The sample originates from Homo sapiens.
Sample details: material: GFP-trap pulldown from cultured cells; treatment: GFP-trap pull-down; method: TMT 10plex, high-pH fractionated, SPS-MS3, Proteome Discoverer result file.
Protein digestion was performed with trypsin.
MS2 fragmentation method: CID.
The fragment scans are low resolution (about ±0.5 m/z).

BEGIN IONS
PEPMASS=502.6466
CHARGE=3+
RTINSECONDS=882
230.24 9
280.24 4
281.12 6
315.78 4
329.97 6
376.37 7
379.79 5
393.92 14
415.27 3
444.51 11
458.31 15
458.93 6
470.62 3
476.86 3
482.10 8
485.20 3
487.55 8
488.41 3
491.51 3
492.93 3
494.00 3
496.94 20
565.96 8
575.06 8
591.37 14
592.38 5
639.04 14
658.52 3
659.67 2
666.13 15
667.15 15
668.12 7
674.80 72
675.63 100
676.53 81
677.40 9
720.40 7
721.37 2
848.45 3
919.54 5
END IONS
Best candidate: [TMT6plex]-K[TMT6plex]AQESQK[TMT6plex]
Probability correct: 99%
Modifications: a TMT 6/10/11-plex tag on the N-terminus, a TMT 6/10/11-plex tag on K1 and a TMT 6/10/11-plex tag on K7 | Calculated monoisotopic mass: 1504.9182 Da | Intensity explained: 21% | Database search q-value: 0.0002 | Neutral mass: 1504.918 Da | Stretches of unproven order: S5-Q6
Fragment matches: 376.37 is y1 +K[TMT6plex] | 591.37 is y3 +SQ | 720.40 is y4 +E | 848.45 is y5 +Q | 919.54 is y6 +A | 658.52 is b2 +[TMT6plex]-K[TMT6plex]A | 329.97 is b2^2 | 393.92 is b3^2 +Q | 458.31 is b4^2 +E | 565.96 is b6^2 +SQ | 496.94 is precursor-H2O^3 | 592.38 is y3+i | 721.37 is y4+i